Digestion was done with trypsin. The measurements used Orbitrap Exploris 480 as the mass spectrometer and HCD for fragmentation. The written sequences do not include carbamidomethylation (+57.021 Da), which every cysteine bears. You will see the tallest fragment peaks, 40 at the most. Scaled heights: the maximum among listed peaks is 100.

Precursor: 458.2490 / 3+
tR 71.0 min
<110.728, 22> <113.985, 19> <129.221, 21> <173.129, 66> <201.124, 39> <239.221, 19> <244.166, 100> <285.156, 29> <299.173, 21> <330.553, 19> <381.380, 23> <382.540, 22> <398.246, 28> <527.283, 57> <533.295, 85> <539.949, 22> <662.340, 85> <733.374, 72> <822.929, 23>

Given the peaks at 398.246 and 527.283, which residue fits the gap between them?
With a residue mass of 129.043, glutamate (E) matches the gap of 129.037.

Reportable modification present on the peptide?
No modification to report.

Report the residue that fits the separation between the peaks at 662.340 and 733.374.
The distance between the peaks is 71.034, which fits the residue mass of alanine (A), 71.037.

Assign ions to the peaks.
533.295 y5 | 662.340 y6 +E | 733.374 y7 +A | 382.540 y11+++ | 299.173 b3 +INA | 398.246 b4 +V | 527.283 b5 +E | 173.129 int SL-CO | 201.124 int SL | 285.156 int NAV

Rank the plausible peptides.
INAVELAEGSLEK
ID confidence: 99%